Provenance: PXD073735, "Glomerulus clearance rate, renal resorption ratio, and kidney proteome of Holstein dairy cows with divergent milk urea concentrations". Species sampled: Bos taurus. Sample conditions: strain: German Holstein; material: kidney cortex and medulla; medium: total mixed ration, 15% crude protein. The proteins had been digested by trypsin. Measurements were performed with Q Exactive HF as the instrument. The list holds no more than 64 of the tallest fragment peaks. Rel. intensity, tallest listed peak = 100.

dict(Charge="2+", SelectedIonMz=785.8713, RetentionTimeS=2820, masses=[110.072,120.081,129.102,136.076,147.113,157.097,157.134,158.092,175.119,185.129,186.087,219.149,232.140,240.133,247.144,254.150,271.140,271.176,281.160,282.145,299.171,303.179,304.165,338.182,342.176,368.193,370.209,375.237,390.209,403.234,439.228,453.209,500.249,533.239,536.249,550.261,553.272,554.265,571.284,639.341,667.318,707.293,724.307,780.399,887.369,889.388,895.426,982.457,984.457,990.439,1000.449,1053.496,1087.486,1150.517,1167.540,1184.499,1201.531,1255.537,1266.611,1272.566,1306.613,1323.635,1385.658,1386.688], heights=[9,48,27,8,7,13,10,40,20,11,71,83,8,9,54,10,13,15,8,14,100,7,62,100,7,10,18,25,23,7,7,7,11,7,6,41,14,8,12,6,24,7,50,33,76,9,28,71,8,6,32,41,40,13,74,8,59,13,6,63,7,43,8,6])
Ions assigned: 175.119 = y1, 338.182 = y2, 453.209 = y3, 550.261 = y4, 724.307 = y5, 887.369 = y6, 1000.449 = y7, 1087.486 = y8, 1201.531 = y9, 1272.566 = y10, 1385.658 = y11, 186.087 = b2, 299.171 = b3, 370.209 = b4, 571.284 = b6, 533.239 = y4-NH3, 1184.499 = y9-NH3, 1255.537 = y10-NH3, 281.160 = b3-H2O, 282.145 = b3-NH3, 553.272 = b6-H2O, 158.092 = a2, 271.176 = a3, 157.134 = internal-AL-CO, 185.129 = internal-AL, 136.076 = immonium Y
Interpretation: NALANSLYC[Propionamide]PDYR (0.99)
Modified residues: propionamide on C9
Mass error: +2.2 ppm
Explained intensity: 50%
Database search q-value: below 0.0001
Probable co-eluting peptide: FVGVNASDINYSAGR (2+, m/z 785.39): 232.140 = y2, 247.144 = b2, 303.179 = y3, 304.165 = b3, 390.209 = y4, 403.234 = b4, 667.318 = y6, 780.399 = y7, 895.426 = y8, 982.457 = y9, 1053.496 = y10, 1167.540 = y11, 1266.611 = y12, 1323.635 = y13